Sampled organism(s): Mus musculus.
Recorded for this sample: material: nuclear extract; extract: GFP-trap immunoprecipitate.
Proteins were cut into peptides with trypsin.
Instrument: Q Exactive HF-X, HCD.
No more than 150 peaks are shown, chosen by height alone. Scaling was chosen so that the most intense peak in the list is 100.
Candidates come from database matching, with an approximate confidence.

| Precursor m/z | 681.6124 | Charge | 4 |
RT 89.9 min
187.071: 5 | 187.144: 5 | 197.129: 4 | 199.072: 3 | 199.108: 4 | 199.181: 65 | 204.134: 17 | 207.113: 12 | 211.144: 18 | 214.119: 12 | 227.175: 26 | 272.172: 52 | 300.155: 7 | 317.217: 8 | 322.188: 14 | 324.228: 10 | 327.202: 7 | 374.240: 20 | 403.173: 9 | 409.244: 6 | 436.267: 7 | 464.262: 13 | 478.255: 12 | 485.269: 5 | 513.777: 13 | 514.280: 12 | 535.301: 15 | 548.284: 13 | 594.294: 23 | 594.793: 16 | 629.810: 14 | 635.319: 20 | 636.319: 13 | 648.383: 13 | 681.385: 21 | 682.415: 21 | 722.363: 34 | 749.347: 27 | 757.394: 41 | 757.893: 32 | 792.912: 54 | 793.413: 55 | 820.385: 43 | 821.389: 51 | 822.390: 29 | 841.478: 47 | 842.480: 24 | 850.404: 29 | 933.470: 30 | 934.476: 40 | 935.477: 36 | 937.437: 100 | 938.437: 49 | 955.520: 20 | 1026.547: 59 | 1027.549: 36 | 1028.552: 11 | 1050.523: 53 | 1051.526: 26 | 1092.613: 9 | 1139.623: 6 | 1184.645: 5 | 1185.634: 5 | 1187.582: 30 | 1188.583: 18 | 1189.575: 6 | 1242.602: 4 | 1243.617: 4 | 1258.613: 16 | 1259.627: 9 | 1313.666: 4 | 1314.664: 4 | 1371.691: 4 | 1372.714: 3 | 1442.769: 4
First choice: LIEEKGAVDALAAALAHISGASSFEPR (99%)
Mods: none
Formula: C120H195N33O39
Backbone bonds with an ion: 14 of 26
Organism: Mus musculus
Measured neutral mass: 2722.420 Da
Explained peaks:
272.17,y2+
548.28,y4+
635.32,y5+
850.40,y8+
937.44,y9+
1050.52,y10+
1187.58,y11+
594.29,y11++
1258.61,y12+
629.81,y12++
1371.69,y13+
757.39,y15++
792.91,y16++
227.18,b2+
955.52,b9+
478.26,b9++
1026.55,b10+
513.78,b10++
1139.62,b11+
933.47,y19-H2O++
199.18,a2+
187.07,int(DA)
214.12,int(AAA)
300.16,int(DAL)
322.19,int(LAH)
327.20,int(ALAA)
514.28,b10++ M+1
594.79,y11++ M+1
636.32,y5+ M+1
757.89,y15++ M+1
793.41,y16++ M+1
938.44,y9+ M+1
1027.55,b10+ M+1
1028.55,b10+ M+2
1051.53,y10+ M+1
1188.58,y11+ M+1
1259.63,y12+ M+1